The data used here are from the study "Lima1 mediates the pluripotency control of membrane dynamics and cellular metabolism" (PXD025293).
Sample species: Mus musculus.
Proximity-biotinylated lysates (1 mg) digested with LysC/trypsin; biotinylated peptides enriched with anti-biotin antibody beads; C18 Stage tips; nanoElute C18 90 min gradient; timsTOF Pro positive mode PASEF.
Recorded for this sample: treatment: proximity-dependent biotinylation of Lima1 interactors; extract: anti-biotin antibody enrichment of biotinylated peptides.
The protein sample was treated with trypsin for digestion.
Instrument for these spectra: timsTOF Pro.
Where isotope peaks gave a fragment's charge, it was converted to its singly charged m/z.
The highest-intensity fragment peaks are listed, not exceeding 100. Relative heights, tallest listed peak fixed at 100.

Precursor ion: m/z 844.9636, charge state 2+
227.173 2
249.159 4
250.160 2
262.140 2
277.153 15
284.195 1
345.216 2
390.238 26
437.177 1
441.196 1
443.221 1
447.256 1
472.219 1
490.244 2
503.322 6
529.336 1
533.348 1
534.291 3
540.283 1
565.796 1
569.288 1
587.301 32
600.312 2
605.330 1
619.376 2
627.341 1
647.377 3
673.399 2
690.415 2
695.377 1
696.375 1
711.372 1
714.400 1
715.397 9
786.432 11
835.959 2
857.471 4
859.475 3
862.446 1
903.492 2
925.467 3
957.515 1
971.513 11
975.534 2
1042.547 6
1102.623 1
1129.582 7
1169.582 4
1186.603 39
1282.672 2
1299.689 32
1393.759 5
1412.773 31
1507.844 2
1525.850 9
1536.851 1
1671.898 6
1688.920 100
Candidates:
* YLLIGSANAAKPDLDK (very high)
Formula: C76H125N19O24
Error: -1.1 ppm
Precursor neutral mass: 1687.913 Da
Termini: one end was not made by the enzyme
Stretches of unproven order: P12-L14, D15-K16
Matched peaks:
mz,ion
1688.920,prec
1186.603,y12
1299.689,y13
587.301,y5
1412.773,y14
390.238,b3
277.153,b2
971.513,y9
786.432,y7
715.397,y6
1525.850,y15
1129.582,y11
1042.547,y10
503.322,b4
249.159,a2
857.471,y8
1169.582,y12-NH3
647.377,b6
1282.672,y13-NH3
619.376,a6
835.959,prec-H2O++
262.140,y2
1507.844,y15-H2O
227.173,int. LL
903.492,b9
1102.623,b11
284.195,int. LIG
569.288,y5-H2O
441.196,int. PDLD
714.400,b14++